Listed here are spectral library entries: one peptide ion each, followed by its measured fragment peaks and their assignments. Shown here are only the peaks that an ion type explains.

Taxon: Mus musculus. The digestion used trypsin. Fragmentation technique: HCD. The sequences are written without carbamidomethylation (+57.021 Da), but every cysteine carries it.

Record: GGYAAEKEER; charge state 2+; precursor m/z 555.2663
mz=136.076 i=79 ann=imm. Y
mz=278.114 i=31 ann=b3
mz=498.240 i=15 ann=y8++
mz=561.304 i=23 ann=y4
mz=690.344 i=49 ann=y5
mz=761.381 i=100 ann=y6
mz=832.417 i=77 ann=y7
Confidence: 0.99

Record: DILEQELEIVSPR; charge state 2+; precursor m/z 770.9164
mz=175.120 i=10 ann=y1
mz=201.124 i=100 ann=a2
mz=215.139 i=13 ann=internal LE-CO
mz=229.118 i=70 ann=b2
mz=240.097 i=12 ann=internal EQ-H2O
mz=243.134 i=27 ann=internal LE
mz=255.146 i=12 ann=y2-NH3
mz=258.108 i=16 ann=internal EQ
mz=272.171 i=28 ann=y2
mz=342.202 i=21 ann=b3
mz=359.203 i=76 ann=y3
mz=371.194 i=19 ann=internal LEQ
mz=458.272 i=42 ann=y4
mz=471.243 i=13 ann=b4
mz=500.236 i=12 ann=internal LEQE
mz=526.790 i=12 ann=y9-H2O++
mz=571.360 i=67 ann=y5
mz=682.384 i=8 ann=y6-H2O
mz=700.398 i=65 ann=y6
mz=728.352 i=15 ann=b6
mz=813.483 i=66 ann=y7
mz=924.523 i=13 ann=y8-H2O
mz=942.525 i=74 ann=y8
mz=1052.569 i=11 ann=y9-H2O
mz=1070.588 i=75 ann=y9
mz=1181.626 i=10 ann=y10-H2O
mz=1182.618 i=15 ann=b10
mz=1199.629 i=60 ann=y10
mz=1312.719 i=20 ann=y11
mz=1313.718 i=21 ann=y11 13C
Confidence: 0.99

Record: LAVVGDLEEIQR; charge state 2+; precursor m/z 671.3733
mz=157.133 i=9 ann=a2
mz=185.129 i=39 ann=b2
mz=284.196 i=20 ann=b3
mz=674.347 i=16 ann=y5
mz=787.430 i=22 ann=y6
mz=902.458 i=23 ann=y7
mz=959.481 i=100 ann=y8
mz=1058.543 i=48 ann=y9
mz=1157.607 i=18 ann=y10
Confidence: 0.99